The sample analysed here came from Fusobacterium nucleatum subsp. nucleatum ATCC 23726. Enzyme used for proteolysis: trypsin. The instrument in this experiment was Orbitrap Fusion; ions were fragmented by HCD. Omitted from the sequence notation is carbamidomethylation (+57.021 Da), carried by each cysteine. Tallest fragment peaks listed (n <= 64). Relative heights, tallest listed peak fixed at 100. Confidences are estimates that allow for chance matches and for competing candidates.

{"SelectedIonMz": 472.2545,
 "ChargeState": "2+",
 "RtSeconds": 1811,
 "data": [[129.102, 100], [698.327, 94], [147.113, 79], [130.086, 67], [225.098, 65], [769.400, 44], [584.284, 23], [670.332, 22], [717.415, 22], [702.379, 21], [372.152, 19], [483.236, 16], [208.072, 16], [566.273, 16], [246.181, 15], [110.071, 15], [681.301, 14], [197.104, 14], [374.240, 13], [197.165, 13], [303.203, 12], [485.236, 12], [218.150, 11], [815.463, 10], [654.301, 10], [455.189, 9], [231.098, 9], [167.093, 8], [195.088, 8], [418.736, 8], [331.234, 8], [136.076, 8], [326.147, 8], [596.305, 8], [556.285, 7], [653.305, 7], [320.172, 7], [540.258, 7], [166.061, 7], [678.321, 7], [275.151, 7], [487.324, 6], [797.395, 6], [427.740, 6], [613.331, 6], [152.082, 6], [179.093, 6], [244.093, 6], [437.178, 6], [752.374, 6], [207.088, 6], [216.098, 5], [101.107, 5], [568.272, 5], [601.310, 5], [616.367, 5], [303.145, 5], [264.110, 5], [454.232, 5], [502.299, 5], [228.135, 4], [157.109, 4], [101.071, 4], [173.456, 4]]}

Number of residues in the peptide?
It has 7 residues.

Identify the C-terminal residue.
K, that is, lysine.

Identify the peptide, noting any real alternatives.
RYYTNVK - confident

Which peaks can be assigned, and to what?
immonium K	101.107
y1-H2O	129.102
y1-NH3	130.086
immonium Y	136.076
y1	147.113
y2	246.181
b2-NH3	303.145
b2	320.172
b3	483.236
a4	556.285
b4-H2O	566.273
b4	584.284
a5	670.332
b5-NH3	681.301
b5	698.327
a6	769.400
b6	797.395
Likely interfering peptide: SHTEIAGVK, 2+, precursor 471.26. Ions: b2 225.098, y3 303.203, b3 326.147, y4 374.240, b4 455.189, y5 487.324, b5 568.272, y6 616.367, y7 717.415